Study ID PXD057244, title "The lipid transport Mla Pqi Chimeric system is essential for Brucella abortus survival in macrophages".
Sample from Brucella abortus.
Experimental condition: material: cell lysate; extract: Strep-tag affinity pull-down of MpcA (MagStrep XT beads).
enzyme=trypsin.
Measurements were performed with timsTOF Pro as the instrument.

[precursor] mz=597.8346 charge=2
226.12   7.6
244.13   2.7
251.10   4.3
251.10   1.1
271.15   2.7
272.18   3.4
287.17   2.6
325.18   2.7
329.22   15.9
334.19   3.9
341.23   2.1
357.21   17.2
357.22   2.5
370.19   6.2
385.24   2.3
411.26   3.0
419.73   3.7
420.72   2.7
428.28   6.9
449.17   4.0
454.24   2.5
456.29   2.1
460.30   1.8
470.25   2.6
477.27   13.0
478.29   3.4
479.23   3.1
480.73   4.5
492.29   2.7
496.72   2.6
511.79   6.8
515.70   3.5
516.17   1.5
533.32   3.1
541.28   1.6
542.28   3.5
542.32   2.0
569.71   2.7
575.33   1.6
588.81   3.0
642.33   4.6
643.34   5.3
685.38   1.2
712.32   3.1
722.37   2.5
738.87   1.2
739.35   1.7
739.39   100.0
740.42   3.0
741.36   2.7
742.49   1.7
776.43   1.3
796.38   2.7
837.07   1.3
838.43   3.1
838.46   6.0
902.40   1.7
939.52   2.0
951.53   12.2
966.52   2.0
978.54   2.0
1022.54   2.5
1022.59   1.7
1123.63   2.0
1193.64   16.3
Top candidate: ATAIVPTAHASR
Reliability: almost certain
Modified residues: none; Elemental formula: C51H87N17O16; Theoretical neutral mass: 1193.6517 Da; Error: +2.5 ppm; Bond coverage: 8 of 11; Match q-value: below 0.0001; Protein: DUF2218 domain-containing protein (BruAb1_1279, Q57CL8); Residues: 4-15
Fragment matches: b3-H2O (226.12), b3 (244.13), a4 (329.22), b4 (357.21), y7++ (370.19), internal IVPT (411.26), y8++ (419.73), y4 (470.25), y10++ (511.79), y5 (541.28), y6 (642.33), y7-NH3 (722.37), y7 (739.39), y8 (838.46), y9 (951.53), y10 (1022.59), y11 (1123.63)